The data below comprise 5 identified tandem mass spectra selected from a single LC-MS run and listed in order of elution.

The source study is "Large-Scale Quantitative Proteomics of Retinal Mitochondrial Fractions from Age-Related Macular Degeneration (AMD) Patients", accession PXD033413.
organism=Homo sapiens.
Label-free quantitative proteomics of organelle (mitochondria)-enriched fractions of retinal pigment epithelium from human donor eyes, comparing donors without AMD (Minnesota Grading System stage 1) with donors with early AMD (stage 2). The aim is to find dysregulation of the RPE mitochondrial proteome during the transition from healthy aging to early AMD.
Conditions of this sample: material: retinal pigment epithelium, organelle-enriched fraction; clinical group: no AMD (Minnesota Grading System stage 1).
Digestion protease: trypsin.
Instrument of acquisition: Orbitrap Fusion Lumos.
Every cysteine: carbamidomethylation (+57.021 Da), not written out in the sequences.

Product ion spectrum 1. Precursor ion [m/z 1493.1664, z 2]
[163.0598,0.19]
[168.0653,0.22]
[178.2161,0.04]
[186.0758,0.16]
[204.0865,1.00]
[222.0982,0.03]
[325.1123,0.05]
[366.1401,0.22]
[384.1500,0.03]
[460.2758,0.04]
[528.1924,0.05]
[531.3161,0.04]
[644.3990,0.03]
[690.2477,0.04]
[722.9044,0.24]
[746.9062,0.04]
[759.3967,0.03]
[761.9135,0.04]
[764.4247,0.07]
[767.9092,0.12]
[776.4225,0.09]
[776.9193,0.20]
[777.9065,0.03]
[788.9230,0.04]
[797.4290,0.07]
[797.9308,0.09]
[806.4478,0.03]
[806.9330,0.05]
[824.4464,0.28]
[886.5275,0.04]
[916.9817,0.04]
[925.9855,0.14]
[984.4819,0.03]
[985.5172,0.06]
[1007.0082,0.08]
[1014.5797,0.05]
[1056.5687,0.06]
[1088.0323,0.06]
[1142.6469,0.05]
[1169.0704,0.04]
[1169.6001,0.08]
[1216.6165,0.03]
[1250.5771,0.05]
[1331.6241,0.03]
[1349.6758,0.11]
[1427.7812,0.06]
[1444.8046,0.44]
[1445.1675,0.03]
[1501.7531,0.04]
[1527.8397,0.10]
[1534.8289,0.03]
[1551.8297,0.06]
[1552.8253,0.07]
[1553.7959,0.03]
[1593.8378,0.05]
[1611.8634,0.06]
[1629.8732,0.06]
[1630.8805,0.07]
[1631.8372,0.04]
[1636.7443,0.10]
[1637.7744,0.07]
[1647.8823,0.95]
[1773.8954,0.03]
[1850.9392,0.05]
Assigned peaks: 460.2758 (y4), 531.3161 (y5), 644.3990 (y6), 886.5275 (y8), 1014.5797 (y9), 985.5172 (b9), 1056.5687 (b10), 168.0653 (ox HexNAc-2H2O), 186.0758 (ox HexNAc-H2O), 204.0865 (ox HexNAc), 366.1401 (ox HexHexNAc), 528.1924 (ox Hex2HexNAc), 722.9044 (Y0^2), 824.4464 (Y1^2), 925.9855 (Y2^2), 1007.0082 (Y3^2), 1088.0323 (Y4^2), 1169.0704 (Y5^2), 1444.8046 (Y0), 1647.8823 (Y1), 1850.9392 (Y2)
Best hit: N[Glycan:HexNAc2Hex7]STKQEILAALEK (90%)
Modifications: an N-glycan of composition HexNAc2Hex7 on N1
Precursor mass error: -1.2 ppm
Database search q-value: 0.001
From protein: Prosaposin (PSAP, P07602)
Residues: 426-438
Organism: Homo sapiens
Order not shown by the fragments: N1-K4, E6-I7, L11-K13

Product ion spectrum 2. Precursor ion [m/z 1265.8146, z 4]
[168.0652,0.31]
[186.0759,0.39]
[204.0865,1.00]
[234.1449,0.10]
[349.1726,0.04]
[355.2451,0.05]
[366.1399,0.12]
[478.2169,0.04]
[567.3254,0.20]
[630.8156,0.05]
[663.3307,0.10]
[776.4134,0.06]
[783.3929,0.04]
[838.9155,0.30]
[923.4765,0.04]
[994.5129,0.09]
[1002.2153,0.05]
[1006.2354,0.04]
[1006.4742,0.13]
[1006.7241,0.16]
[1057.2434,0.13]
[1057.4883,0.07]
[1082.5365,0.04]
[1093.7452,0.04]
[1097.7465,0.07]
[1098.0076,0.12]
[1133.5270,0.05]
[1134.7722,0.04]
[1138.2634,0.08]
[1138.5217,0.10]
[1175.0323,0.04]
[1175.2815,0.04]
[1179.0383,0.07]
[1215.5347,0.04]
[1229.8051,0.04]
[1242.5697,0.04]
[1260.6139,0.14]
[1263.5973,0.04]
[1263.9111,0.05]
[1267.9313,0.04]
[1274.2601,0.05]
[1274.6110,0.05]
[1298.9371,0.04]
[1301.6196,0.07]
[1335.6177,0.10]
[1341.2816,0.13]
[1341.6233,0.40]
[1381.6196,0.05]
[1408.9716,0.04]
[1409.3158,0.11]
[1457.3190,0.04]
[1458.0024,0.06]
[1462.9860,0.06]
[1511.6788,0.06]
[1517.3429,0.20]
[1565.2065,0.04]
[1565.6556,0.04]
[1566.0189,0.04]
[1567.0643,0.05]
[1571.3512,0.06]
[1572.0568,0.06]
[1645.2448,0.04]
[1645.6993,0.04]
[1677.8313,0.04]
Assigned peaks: 234.1449 (y2), 349.1726 (y3), 478.2169 (y4), 663.3307 (y6), 776.4134 (y7), 923.4765 (y8), 994.5129 (y9), 1260.6139 (y11), 630.8156 (y11^2), 1242.5697 (y21^2), 355.2451 (b3), 567.3254 (b5), 783.3929 (b7), 1082.5365 (b10), 838.9155 (b15^2), 168.0652 (ox HexNAc-2H2O), 186.0759 (ox HexNAc-H2O), 204.0865 (ox HexNAc), 366.1399 (ox HexHexNAc), 1006.2354 (Y1^4), 1341.2816 (Y1^3), 1408.9716 (Y2^3), 1462.9860 (Y3^3), 1341.6233 (Y1^3+i), 1409.3158 (Y2^3+i)
Best hit: VVRPDSELGERPPEDN[Glycan:HexNAc3Hex3Fuc1]QSFQYDHEAFLGKEDSK (90%)
Modifications: an N-glycan of composition HexNAc3Hex3Fuc1 on N16
Precursor mass error: -1.4 ppm
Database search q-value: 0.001
From protein: Reticulocalbin-1 (RCN1, Q15293)
Residues: 38-70
Organism: Homo sapiens
Order not shown by the fragments: V1-R3, P4-D5, S6-E7, L8-E10, R11-P12, P13-D15, N16-D22, H23-E24, G28-K29, S32-K33

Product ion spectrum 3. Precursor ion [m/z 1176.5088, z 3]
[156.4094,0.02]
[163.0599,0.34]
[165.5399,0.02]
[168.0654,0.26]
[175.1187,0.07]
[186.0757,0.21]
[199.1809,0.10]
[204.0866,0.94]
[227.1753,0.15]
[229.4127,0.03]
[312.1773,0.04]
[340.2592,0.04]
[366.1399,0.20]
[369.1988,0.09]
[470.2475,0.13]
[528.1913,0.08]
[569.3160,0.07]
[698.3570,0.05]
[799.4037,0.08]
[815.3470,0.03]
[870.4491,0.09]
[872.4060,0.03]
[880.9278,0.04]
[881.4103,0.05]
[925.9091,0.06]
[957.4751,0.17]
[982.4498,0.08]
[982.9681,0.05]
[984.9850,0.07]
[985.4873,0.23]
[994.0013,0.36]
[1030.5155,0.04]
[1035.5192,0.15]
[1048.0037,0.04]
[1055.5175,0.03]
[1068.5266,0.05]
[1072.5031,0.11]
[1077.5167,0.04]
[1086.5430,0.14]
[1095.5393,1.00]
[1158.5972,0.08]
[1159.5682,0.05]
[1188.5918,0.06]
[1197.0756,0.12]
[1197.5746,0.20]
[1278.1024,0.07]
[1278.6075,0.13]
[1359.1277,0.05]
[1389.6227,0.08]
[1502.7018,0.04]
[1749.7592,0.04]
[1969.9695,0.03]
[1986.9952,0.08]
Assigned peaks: 175.1187 (y1), 312.1773 (y2), 369.1988 (y3), 470.2475 (y4), 569.3160 (y5), 698.3570 (y6), 799.4037 (y7), 870.4491 (y8), 957.4751 (y9), 1072.5031 (y10), 227.1753 (b2), 340.2592 (b3), 1030.5155 (b9), 1188.5918 (b11), 872.4060 (y16-NH3^2), 199.1809 (a2), 168.0654 (ox HexNAc-2H2O), 186.0757 (ox HexNAc-H2O), 204.0866 (ox HexNAc), 366.1399 (ox HexHexNAc), 528.1913 (ox Hex2HexNAc), 994.0013 (Y0^2), 1095.5393 (Y1^2), 1197.0756 (Y2^2), 1278.1024 (Y3^2), 1359.1277 (Y4^2), 1986.9952 (Y0), 1197.5746 (Y2^2+i), 1278.6075 (Y3^2+i)
Best hit: ILLTCSLN[Glycan:HexNAc2Hex7]DSATEVTGHR (90%)
Modifications: an N-glycan of composition HexNAc2Hex7 on N8
Precursor mass error: -2.3 ppm
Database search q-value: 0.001
From protein: Basigin (BSG, P35613)
Residues: 153-170
Organism: Homo sapiens
Order not shown by the fragments: T4-N8

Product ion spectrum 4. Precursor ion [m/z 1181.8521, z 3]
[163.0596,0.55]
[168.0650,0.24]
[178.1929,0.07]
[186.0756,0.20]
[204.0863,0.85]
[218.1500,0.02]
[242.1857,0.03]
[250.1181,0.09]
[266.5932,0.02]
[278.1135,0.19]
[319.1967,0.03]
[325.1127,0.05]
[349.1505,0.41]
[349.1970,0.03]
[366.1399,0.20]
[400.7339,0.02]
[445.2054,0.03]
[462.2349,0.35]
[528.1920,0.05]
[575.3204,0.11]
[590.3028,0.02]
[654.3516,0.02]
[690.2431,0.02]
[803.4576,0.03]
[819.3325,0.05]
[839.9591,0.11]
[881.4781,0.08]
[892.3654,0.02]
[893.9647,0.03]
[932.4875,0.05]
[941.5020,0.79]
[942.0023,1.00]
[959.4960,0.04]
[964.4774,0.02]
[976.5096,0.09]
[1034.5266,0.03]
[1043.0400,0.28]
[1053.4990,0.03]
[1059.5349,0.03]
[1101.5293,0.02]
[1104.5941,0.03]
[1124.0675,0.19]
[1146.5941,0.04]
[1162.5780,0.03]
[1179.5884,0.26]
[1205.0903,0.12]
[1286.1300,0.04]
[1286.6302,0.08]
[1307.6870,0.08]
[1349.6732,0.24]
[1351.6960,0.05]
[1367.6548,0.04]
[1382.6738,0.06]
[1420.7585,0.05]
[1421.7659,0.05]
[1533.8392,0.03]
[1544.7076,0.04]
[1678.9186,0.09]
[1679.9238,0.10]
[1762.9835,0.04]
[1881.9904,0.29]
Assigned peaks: 218.1500 (y2), 319.1967 (y3), 976.5096 (y9), 278.1135 (b2), 349.1505 (b3), 462.2349 (b4), 575.3204 (b5), 400.7339 (b7^2), 445.2054 (b4-NH3), 250.1181 (a2), 168.0650 (ox HexNAc-2H2O), 186.0756 (ox HexNAc-H2O), 204.0863 (ox HexNAc), 366.1399 (ox HexHexNAc), 528.1920 (ox Hex2HexNAc), 839.9591 (Y0^2), 941.5020 (Y1^2), 1043.0400 (Y2^2), 1124.0675 (Y3^2), 1205.0903 (Y4^2), 1286.1300 (Y5^2), 1678.9186 (Y0), 1881.9904 (Y1), 242.1857 (int IK), 942.0023 (Y1^2+i), 1286.6302 (Y5^2+i), 1679.9238 (Y0+i)
Best hit: NYAIIKPIGFN[Glycan:HexNAc2Hex9]ETAK (90%)
Modifications: an N-glycan of composition HexNAc2Hex9 on N11
Precursor mass error: -2.5 ppm
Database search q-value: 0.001
From protein: Integrin beta-8 (ITGB8, P26012)
Residues: 446-460
Organism: Homo sapiens
Order not shown by the fragments: N1-Y2, I8-E12, A14-K15

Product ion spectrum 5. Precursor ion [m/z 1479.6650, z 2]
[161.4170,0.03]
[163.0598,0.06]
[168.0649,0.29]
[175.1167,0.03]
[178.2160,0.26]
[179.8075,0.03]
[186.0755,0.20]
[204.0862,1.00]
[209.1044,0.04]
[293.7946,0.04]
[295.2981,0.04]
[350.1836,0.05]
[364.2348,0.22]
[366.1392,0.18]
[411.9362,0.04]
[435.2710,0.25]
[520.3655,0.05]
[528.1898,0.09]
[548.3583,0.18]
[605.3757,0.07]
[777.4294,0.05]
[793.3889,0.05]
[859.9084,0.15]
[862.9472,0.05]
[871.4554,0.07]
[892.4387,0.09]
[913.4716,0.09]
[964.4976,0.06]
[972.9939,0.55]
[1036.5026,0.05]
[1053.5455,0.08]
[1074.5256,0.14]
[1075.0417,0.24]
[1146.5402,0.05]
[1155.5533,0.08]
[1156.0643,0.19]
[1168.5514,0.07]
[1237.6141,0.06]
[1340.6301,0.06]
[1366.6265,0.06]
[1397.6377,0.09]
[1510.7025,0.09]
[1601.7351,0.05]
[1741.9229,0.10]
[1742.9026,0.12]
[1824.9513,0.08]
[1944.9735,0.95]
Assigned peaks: 175.1167 (y1), 364.2348 (b3), 435.2710 (b4), 548.3583 (b5), 605.3757 (b6), 777.4294 (b8), 892.4387 (b9), 168.0649 (ox HexNAc-2H2O), 186.0755 (ox HexNAc-H2O), 204.0862 (ox HexNAc), 366.1392 (ox HexHexNAc), 528.1898 (ox Hex2HexNAc), 871.4554 (Y0^2), 972.9939 (Y1^2), 1074.5256 (Y2^2), 1155.5533 (Y3^2), 1741.9229 (Y0), 1944.9735 (Y1), 209.1044 (int HA), 1156.0643 (Y3^2+i)
Best hit: LLHALGGDDFLGMLN[Glycan:HexNAc2Hex5]R (90%)
Modifications: an N-glycan of composition HexNAc2Hex5 on N15
Precursor mass error: -1.9 ppm
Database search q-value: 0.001
From protein: Prenylcysteine oxidase 1 (PCYOX1, Q9UHG3)
Residues: 182-197
Organism: Homo sapiens
Order not shown by the fragments: L1-H3, G7-D8, F10-N15